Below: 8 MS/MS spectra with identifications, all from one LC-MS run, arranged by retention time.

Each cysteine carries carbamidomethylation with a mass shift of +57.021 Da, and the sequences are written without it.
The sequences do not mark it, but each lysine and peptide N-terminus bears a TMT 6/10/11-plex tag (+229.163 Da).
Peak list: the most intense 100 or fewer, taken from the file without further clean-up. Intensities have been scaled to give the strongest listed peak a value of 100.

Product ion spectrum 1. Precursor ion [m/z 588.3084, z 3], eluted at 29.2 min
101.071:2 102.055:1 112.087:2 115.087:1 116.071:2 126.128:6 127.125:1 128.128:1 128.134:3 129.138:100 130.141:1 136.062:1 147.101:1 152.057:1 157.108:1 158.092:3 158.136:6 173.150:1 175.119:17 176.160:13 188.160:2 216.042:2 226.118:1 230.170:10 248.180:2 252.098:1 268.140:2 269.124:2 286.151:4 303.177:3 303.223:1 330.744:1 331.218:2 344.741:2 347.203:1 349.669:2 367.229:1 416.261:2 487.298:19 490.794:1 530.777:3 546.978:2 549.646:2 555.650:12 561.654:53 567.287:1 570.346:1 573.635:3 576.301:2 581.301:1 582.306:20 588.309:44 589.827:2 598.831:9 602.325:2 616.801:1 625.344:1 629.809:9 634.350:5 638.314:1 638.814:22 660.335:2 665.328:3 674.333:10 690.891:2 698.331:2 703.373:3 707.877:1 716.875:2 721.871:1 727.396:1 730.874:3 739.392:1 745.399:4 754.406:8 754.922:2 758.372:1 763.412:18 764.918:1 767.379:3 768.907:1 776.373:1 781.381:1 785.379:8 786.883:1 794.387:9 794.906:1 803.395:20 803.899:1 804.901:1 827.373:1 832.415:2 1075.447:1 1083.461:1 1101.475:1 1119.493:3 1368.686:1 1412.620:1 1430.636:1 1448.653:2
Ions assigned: 129.138: tag reporter, 588.309: prec+++, 638.814: b6++, 582.306: prec-H2O+++, 487.298: y4, 175.119: y1, 555.650: prec-H3PO4+++, 674.333: b7++, 230.170: cleaved tag, 629.809: b6-H2O++, 126.128: tag reporter, 286.151: y2-NH3, 665.328: b7-H2O++, 128.134: tag reporter, 158.092: y1-NH3, 703.373: y6, 303.177: y2, 530.777: b4++, 730.874: b8++, 112.087: imm(R-NH3), 344.741: b2++, 101.071: imm(Q), 602.325: y5, 416.261: y3, 331.218: b1, 216.042: imm(Y(ph)), 832.415: y7, 721.871: b8-H2O++, 102.055: imm(E), 130.141: tag reporter, 127.125: tag reporter, 794.906: b9++, 128.128: tag reporter, 303.223: a1, 157.108: y1-H2O, 1075.447: y8, 581.301: b5++
Leading candidate: TKY[+79.9663]ETDAIQR (almost certain)
Calculated mass: 1761.9068 Da; Precursor mass error: -1.9 ppm; Observed mass: 1761.903 Da

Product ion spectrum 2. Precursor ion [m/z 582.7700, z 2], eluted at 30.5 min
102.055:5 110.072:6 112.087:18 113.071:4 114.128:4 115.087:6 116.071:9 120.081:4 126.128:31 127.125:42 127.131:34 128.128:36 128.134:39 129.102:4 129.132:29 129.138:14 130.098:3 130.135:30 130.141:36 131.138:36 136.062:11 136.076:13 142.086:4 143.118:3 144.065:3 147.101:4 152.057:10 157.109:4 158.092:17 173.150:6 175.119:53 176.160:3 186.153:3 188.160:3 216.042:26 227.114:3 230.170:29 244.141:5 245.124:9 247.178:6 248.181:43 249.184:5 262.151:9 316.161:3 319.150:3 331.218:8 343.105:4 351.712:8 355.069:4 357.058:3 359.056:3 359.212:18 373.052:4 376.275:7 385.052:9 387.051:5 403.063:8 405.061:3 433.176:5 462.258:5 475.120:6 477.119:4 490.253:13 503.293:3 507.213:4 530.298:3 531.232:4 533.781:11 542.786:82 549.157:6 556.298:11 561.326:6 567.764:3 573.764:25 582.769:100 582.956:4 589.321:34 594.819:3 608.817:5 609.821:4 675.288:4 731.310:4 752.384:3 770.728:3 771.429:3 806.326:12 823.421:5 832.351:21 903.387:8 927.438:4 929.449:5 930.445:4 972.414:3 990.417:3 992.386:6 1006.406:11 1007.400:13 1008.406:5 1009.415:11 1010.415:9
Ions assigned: 582.769: prec++, 175.119: y1, 127.125: tag reporter, 128.134: tag reporter, 131.138: tag reporter, 130.141: tag reporter, 128.128: tag reporter, 127.131: tag reporter, 589.321: b3, 126.128: tag reporter, 130.135: tag reporter, 230.170: cleaved tag, 129.132: tag reporter, 216.042: imm(Y(ph)), 573.764: prec-H2O++, 832.351: b4, 112.087: imm(R-NH3), 359.212: b1, 158.092: y1-NH3, 129.138: tag reporter, 490.253: b2, 136.076: imm(Y), 806.326: y6, 533.781: prec-H3PO4++, 245.124: y2-NH3, 262.151: y2, 903.387: b5, 331.218: a1, 561.326: a3, 462.258: a2, 102.055: imm(E), 244.141: y2-H2O, 157.109: y1-H2O, 675.288: y5, 316.161: y3-NH3, 972.414: b6-H2O, 990.417: b6
Leading candidate: EMVY[+79.9663]ASR (almost certain)
Calculated mass: 1163.5249 Da; Precursor mass error: +0.5 ppm; Protein match: SRC kinase signaling inhibitor 1 (SRCIN1, Q9C0H9); Observed mass: 1163.525 Da

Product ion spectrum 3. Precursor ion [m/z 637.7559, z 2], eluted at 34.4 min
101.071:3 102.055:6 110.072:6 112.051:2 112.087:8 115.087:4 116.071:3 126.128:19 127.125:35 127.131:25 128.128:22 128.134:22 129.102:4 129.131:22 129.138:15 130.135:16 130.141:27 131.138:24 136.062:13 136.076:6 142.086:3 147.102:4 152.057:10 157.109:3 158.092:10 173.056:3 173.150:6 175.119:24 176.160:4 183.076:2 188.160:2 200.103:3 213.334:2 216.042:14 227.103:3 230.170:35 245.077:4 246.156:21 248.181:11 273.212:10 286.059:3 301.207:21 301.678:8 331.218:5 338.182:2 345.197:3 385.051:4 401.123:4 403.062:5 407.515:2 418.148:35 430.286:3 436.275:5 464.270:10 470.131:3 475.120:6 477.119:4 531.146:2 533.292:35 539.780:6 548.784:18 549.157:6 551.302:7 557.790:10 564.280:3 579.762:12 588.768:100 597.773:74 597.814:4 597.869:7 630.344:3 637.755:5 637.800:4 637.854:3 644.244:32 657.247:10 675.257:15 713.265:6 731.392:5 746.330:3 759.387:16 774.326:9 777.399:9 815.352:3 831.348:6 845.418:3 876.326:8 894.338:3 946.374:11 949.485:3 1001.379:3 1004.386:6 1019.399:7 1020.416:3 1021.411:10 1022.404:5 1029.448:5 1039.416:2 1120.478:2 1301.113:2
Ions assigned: 588.768: prec-H3PO4++, 230.170: cleaved tag, 127.125: tag reporter, 418.148: y2, 533.292: b3-H3PO4, 644.244: y4, 130.141: tag reporter, 127.131: tag reporter, 175.119: y1, 131.138: tag reporter, 128.128: tag reporter, 128.134: tag reporter, 129.131: tag reporter, 301.207: b1, 126.128: tag reporter, 759.387: b5-H3PO4, 130.135: tag reporter, 129.138: tag reporter, 216.042: imm(Y(ph)), 273.212: a1, 464.270: b2, 158.092: y1-NH3, 876.326: y6-H3PO4, 112.087: imm(R-NH3), 136.076: imm(Y), 713.265: y5-H3PO4, 102.055: imm(E), 637.755: prec++, 436.275: a2, 401.123: y2-NH3, 630.344: b4-H3PO4, 157.109: y1-H2O, 470.131: internal PEY[+79.9663]
Leading candidate: AYS[+79.9663]PEY[+79.9663]R (almost certain)
Calculated mass: 1273.4984 Da; Precursor mass error: -0.9 ppm; Protein match: Tight junction protein 2 (TJP2, Q9UDY2); Observed mass: 1273.497 Da

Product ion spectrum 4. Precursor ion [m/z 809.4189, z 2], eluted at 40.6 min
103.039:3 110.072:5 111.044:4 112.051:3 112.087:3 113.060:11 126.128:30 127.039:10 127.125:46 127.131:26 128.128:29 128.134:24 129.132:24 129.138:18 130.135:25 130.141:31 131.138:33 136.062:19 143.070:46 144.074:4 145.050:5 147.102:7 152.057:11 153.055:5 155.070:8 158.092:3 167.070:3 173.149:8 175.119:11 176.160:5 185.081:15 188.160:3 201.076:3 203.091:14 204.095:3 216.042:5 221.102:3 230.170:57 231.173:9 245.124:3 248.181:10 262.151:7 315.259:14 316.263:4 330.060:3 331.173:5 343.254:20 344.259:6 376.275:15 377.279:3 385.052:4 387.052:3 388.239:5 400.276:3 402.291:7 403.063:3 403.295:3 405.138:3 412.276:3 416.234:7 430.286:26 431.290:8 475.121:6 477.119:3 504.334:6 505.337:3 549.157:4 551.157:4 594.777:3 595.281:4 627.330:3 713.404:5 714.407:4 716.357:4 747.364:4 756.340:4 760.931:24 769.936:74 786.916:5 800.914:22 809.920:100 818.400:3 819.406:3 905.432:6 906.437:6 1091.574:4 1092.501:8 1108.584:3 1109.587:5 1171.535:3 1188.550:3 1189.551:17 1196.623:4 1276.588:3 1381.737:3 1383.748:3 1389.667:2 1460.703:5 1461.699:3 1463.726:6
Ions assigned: 230.170: cleaved tag, 127.125: tag reporter, 131.138: tag reporter, 130.141: tag reporter, 126.128: tag reporter, 128.128: tag reporter, 430.286: b2, 127.131: tag reporter, 130.135: tag reporter, 128.134: tag reporter, 129.132: tag reporter, 343.254: b1, 129.138: tag reporter, 376.275: y1, 315.259: a1, 231.173: cleaved tag iso1, 431.290: b2 iso1, 402.291: a2, 906.437: y5 iso1, 504.334: y2, 905.432: y5, 344.259: b1 iso1, 713.404: b5, 216.042: imm(Y(ph)), 714.407: b5 iso1, 747.364: y3, 316.263: a1 iso1, 595.281: y8++ iso1, 1188.550: y8, 818.400: y4, 377.279: y1 iso1, 505.337: y2 iso1, 403.295: a2 iso1, 412.276: b2-H2O, 594.777: y8++
Leading candidate: LSPGESAY[+79.9663]QK (almost certain)
Calculated mass: 1616.8217 Da; Precursor mass error: +1.0 ppm; Protein match: Phostensin (PPP1R18, Q6NYC8); Observed mass: 1616.823 Da

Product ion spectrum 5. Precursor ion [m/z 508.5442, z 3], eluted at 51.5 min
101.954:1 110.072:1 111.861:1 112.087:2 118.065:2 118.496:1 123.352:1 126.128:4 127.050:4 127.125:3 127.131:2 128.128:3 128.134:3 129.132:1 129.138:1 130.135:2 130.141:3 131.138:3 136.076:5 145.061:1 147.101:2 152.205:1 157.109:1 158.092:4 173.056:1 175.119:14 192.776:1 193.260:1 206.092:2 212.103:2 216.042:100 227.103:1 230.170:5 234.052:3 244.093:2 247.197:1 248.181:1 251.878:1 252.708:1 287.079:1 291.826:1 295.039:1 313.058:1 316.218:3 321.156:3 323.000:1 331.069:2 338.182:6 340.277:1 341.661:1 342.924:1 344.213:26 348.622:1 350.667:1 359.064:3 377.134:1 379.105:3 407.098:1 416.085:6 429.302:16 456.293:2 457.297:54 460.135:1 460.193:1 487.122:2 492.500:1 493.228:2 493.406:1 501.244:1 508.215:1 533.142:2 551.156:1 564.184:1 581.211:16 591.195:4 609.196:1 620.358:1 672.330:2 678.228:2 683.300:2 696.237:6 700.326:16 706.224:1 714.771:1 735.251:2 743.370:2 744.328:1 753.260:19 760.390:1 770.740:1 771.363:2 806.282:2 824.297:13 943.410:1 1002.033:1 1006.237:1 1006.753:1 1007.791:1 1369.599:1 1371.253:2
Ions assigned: 216.042: imm(Y(ph)), 457.297: b2, 344.213: b1, 753.260: y5, 581.211: y3, 429.302: a2, 700.326: b3, 175.119: y1, 824.297: y6, 696.237: y4, 416.085: internal GDY[+79.9663], 338.182: y2, 230.170: cleaved tag, 136.076: imm(Y), 158.092: y1-NH3, 126.128: tag reporter, 359.064: internal DY[+79.9663], 316.218: a1, 130.141: tag reporter, 131.138: tag reporter, 127.125: tag reporter, 128.128: tag reporter, 379.105: internal Y[+79.9663]Y-CO, 321.156: y2-NH3, 128.134: tag reporter, 127.131: tag reporter, 683.300: b3-NH3, 331.069: internal DY[+79.9663]-CO, 130.135: tag reporter, 672.330: a3, 771.363: b4, 735.251: y5-H2O, 743.370: a4, 806.282: y6-H2O, 112.087: imm(R-NH3), 244.093: internal AGD, 487.122: internal Y[+79.9663]AGD, 678.228: y4-H2O, 377.134: y5++, 129.132: tag reporter, 145.061: internal GD-CO, 129.138: tag reporter, 173.056: internal GD, 157.109: y1-H2O, 348.622: y4++, 407.098: internal Y[+79.9663]Y, 943.410: b6, 564.184: y3-NH3
Leading candidate: NLY[+79.9663]AGDY[+79.9663]YR (almost certain)
Calculated mass: 1522.6098 Da; Precursor mass error: +0.7 ppm; Protein match: Epithelial discoidin domain-containing receptor 1 (DDR1, Q08345); Observed mass: 1522.611 Da

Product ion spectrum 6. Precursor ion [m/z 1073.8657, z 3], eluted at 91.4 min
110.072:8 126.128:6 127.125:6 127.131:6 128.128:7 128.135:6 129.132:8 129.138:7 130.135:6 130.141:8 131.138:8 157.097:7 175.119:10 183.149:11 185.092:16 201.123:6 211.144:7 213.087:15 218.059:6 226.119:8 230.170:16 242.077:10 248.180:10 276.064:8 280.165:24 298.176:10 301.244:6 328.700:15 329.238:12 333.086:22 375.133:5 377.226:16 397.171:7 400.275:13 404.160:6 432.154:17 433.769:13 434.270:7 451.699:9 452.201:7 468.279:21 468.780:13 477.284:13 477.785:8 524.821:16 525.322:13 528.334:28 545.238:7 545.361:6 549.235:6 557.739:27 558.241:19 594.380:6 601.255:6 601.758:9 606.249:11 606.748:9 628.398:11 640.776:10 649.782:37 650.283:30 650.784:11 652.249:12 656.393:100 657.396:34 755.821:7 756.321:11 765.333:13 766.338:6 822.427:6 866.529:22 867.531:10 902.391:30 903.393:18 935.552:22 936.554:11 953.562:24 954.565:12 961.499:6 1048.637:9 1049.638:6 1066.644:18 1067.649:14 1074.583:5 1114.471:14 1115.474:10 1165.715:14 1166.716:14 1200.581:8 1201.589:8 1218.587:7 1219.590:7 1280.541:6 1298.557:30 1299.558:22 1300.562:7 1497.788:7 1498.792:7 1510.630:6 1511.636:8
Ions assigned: 656.393: b4, 649.782: y10++, 657.396: b4 iso1, 650.283: y10++ iso1, 902.391: y6, 1298.557: y10, 528.334: b3, 557.739: y8++, 280.165: internal PLS-H2O, 953.562: b7, 1299.558: y10 iso1, 866.529: b6, 935.552: b7-H2O, 558.241: y8++ iso1, 1066.644: b8, 903.393: y6 iso1, 230.170: cleaved tag, 185.092: internal PS, 213.087: internal PD, 1067.649: b8 iso1, 1165.715: b9, 1166.716: b9 iso1, 1114.471: y8, 400.275: b2, 765.333: y5, 954.565: b7 iso1, 329.238: b1, 652.249: y4, 936.554: b7-H2O iso1, 628.398: a4, 756.321: y12++ iso1, 183.149: internal PL-CO, 650.784: y10++ iso2, 175.119: y1, 1115.474: y8 iso1, 640.776: y10-H2O++, 867.531: b6 iso1, 298.176: internal PLS, 451.699: y6++, 1048.637: b8-H2O, 131.138: tag reporter, 226.119: internal QP, 130.141: tag reporter, 1511.636: y12 iso1, 110.072: imm(H), 129.132: tag reporter, 157.097: internal VG, 129.138: tag reporter, 211.144: internal PL, 128.128: tag reporter, 452.201: y6++ iso1, 755.821: y12++, 1300.562: y10 iso2, 397.171: internal PDPS, 1280.541: y10-H2O, 601.255: y9++, 201.123: internal LS, 1049.638: b8-H2O iso1, 127.125: tag reporter, 766.338: y5 iso1, 301.244: a1, 218.059: internal GC, 127.131: tag reporter, 130.135: tag reporter, 126.128: tag reporter, 128.135: tag reporter, 1510.630: y12
Leading candidate: VAQQPLSLVGCEVVPDPSPDHLY[+79.9663]SFR (almost certain)
Calculated mass: 3218.5674 Da; Precursor mass error: +2.4 ppm; Protein match: Actin filament-associated protein 1-like 2 (AFAP1L2, Q8N4X5); Observed mass: 3218.575 Da

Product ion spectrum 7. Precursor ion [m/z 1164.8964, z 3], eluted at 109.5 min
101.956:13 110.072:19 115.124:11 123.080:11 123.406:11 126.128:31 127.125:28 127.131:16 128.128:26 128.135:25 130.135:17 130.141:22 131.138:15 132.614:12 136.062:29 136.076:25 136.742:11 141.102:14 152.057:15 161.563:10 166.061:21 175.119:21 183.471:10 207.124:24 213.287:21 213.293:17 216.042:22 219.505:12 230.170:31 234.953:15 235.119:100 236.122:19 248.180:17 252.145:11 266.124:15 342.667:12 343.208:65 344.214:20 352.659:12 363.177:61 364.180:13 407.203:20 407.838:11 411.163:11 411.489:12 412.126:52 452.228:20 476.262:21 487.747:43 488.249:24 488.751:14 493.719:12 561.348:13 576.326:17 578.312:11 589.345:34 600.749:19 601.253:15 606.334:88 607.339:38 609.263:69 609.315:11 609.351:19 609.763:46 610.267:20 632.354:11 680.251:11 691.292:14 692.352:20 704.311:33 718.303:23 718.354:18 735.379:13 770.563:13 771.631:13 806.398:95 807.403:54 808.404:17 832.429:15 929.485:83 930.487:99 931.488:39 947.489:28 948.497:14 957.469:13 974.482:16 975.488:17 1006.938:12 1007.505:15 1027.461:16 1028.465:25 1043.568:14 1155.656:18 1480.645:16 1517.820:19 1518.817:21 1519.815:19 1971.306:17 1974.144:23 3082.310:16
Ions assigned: 806.398: b5, 606.334: y6-H3PO4, 929.485: y9-H3PO4, 343.208: y3, 363.177: internal PHQ, 807.403: b5 iso1, 412.126: internal PAY[+79.9663], 607.339: y6-H3PO4 iso1, 589.345: internal PHQLL, 704.311: y6, 126.128: tag reporter, 230.170: cleaved tag, 127.125: tag reporter, 128.128: tag reporter, 128.135: tag reporter, 136.076: imm(Y), 216.042: imm(Y(ph)), 130.141: tag reporter, 175.119: y1, 1518.817: y14-H3PO4 iso1, 476.262: internal PHQL, 692.352: b4, 344.214: y3 iso1, 1517.820: y14-H3PO4, 1519.815: y14-H3PO4 iso2, 110.072: imm(H), 1155.656: y11-H3PO4, 808.404: b5 iso2, 130.135: tag reporter, 975.488: b7 iso1, 127.131: tag reporter, 974.482: b7, 1027.461: y9, 131.138: tag reporter, 1007.505: y18++, 832.429: y8-H3PO4, 735.379: y7-H3PO4, 364.180: internal PHQ iso1, 957.469: b7-NH3, 352.659: y6++, 578.312: b3
Leading candidate: NSFNNPAY[+79.9663]YVLEGVPHQLLPPEPPS[+79.9663]PAR (highly likely)
Calculated mass: 3491.6519 Da; Precursor mass error: +4.4 ppm; Protein match: Phosphatidylinositol 3,4,5-trisphosphate 5-phosphatase 2 (INPPL1, O15357); Observed mass: 3491.667 Da

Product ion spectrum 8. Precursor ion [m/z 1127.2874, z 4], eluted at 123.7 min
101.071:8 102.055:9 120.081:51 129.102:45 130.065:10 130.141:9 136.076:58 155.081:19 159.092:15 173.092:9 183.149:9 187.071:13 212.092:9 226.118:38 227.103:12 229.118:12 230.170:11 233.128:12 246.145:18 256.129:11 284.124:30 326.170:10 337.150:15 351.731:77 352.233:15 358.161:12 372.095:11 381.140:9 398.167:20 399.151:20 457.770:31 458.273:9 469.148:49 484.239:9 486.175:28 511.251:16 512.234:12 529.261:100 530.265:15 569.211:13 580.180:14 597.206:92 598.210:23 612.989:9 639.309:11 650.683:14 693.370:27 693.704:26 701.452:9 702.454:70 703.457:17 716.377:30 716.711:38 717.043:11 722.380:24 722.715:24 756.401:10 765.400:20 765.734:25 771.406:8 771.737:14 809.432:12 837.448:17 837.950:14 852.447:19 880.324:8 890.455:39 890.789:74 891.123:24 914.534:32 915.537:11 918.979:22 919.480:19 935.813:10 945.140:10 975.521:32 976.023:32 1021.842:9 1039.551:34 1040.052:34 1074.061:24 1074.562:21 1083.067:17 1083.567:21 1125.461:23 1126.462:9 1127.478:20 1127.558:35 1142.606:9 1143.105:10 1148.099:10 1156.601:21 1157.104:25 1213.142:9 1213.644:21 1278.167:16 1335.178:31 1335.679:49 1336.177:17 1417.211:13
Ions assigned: 529.261: y5, 597.206: internal PQY[+79.9663]Q, 351.731: b2++, 890.789: b18+++ iso1, 702.454: b2, 136.076: imm(Y), 120.081: imm(F), 469.148: internal PQY[+79.9663], 1335.679: b18++ iso1, 890.455: b18+++, 226.118: internal PQ, 1039.551: b13++, 1040.052: b13++ iso1, 976.023: b12++ iso1, 914.534: b4, 975.521: b12++, 1335.178: b18++, 457.770: b4++, 284.124: internal PGE, 693.370: b13+++, 693.704: b13+++ iso1, 1157.104: b15++ iso1, 722.715: b14+++ iso1, 891.123: b18+++ iso2, 722.380: b14+++, 1074.061: b14-H2O++, 1125.461: y9, 598.210: internal PQY[+79.9663]Q iso1, 918.979: b11++, 1083.567: b14++ iso1, 1156.601: b15++, 1074.562: b14-H2O++ iso1, 1213.644: b16++ iso1, 398.167: internal PGEN, 919.480: b11++ iso1, 155.081: internal PG, 246.145: y2, 837.448: b10++, 703.457: b2 iso1, 1336.177: b18++ iso2, 1083.067: b14++, 511.251: y5-H2O, 352.233: b2++ iso1, 530.265: y5 iso1, 837.950: b10++ iso1, 771.737: b15+++ iso1, 650.683: b12+++, 187.071: internal GE, 229.118: y2-NH3, 227.103: internal EP, 358.161: y3-NH3, 512.234: y5-NH3, 230.170: cleaved tag, 915.537: b4 iso1, 639.309: y6-H2O, 372.095: internal QY[+79.9663], 173.092: internal TA, 458.273: b4++ iso1, 1126.462: y9 iso1, 1213.142: b16++, 130.141: tag reporter, 102.055: imm(E), 612.989: b11+++, 101.071: imm(Q), 771.406: b15+++
Leading candidate: KDPDERPTFEYIQSFLEDYFTATEPQY[+79.9663]QPGENL (almost certain)
Calculated mass: 4505.1034 Da; Precursor mass error: +3.8 ppm; Protein match: Tyrosine-protein kinase Yes (YES1, P07947); Observed mass: 4505.120 Da

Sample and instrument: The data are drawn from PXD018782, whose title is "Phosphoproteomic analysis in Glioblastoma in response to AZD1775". The sample originates from Homo sapiens. Conditions of this sample: strain: patient-derived xenograft line GBM84; material: glioblastoma xenograft tumour tissue; health: glioblastoma; method: TMT10plex labelling. Digestion: trypsin. The experiment used HCD for fragmentation.